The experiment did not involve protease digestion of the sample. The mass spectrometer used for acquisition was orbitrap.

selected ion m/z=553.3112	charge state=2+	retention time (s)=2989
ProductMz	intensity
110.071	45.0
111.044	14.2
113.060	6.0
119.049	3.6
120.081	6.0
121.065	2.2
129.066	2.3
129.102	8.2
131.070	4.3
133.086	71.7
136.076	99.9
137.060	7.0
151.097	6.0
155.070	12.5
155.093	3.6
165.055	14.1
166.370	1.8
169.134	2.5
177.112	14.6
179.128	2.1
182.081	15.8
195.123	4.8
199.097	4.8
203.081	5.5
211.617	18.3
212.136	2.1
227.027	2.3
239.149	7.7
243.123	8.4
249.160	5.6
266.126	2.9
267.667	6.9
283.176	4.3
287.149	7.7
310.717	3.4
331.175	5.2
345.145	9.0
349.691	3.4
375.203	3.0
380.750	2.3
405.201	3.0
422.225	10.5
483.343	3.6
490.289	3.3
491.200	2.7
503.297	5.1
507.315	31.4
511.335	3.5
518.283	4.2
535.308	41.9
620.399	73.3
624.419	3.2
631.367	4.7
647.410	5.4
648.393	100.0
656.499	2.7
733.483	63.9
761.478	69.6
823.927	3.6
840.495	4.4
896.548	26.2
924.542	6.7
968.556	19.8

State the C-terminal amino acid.
Y, that is, tyrosine.

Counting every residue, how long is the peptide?
The peptide is 8 residues long.

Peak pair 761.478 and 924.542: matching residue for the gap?
The match is tyrosine (Y): gap 163.064, residue mass 163.063.

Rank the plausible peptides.
HQRIILYY (very strong, 99%)

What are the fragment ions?
b5 = 648.393, immonium Y = 136.076, a5 = 620.399, b6 = 761.478, a6 = 733.483, immonium H = 110.071, b4 = 535.308, a4 = 507.315, a7 = 896.548, y7 = 968.556, y1 = 182.081, b3 = 422.225, y2 = 345.145, b7 = 924.542, b5-NH3 = 631.367, y6 = 840.495, b4-NH3 = 518.283, int(QRII) = 511.335, b3-NH3 = 405.201, b2 = 266.126

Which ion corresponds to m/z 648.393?
Assignment for m/z 648.393: b5, i.e. the first 5 residues (HQRII), charge 1+.

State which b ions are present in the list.
b2, b3, b4, b5, b6 and b7.